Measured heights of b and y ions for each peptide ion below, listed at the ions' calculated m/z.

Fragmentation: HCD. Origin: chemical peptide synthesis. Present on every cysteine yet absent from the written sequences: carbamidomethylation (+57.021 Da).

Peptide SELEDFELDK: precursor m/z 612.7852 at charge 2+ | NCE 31
147.1128 100 y1
217.0819 90 b2
262.1397 20 y2
330.1660 78 b3
375.2238 19 y3
459.2086 4 b4
504.2664 14 y4
651.3348 40 y5
721.3039 6 b6
766.3618 27 y6
1008.4884 49 y8

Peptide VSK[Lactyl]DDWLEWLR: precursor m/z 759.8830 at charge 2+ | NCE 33
175.1190 38 y1
187.1077 8 b2
288.2030 24 y2
387.2238 3 b3
474.2823 34 y3
502.2508 3 b4
603.3250 45 y4
666.8328 3 y9^2+
716.4090 41 y5
902.4883 45 y6
1017.5153 45 y7
1132.5422 100 y8
1332.6583 23 y9
1419.6903 18 y10

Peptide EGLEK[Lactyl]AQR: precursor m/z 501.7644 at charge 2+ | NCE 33
175.1190 81 y1
187.0713 21 b2
287.6690 4 y4^2+
300.1554 6 b3
303.1775 40 y2
352.1903 3 y5^2+
374.2146 100 y3
408.7323 3 y6^2+
574.3307 100 y4
703.3734 84 y5
816.4574 13 y6
873.4789 14 y7

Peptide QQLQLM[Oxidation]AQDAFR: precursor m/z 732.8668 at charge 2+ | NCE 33
175.1190 44 y1
257.1244 55 b2
322.1874 16 y2
370.2085 45 b3
393.2245 79 y3
484.2369 2 y8^2+
498.2671 5 b4
508.2514 33 y4
548.2662 2 y9^2+
604.8082 2 y10^2+
636.3100 34 y5
707.3471 100 y6
854.3825 68 y7
967.4666 69 y8
1095.5251 38 y9
1208.6093 41 y10

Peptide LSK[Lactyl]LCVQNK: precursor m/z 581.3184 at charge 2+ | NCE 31
147.1128 85 y1
201.1234 100 b2
261.1557 67 y2
324.6603 2 y5^2+
389.2143 39 y3
401.2395 68 b3
488.2827 46 y4
514.3235 7 b4
524.7764 18 y8^2+
648.3134 9 y5
674.3542 1 b5
961.5135 1 y7
1015.5241 2 b8
1048.5455 1 y8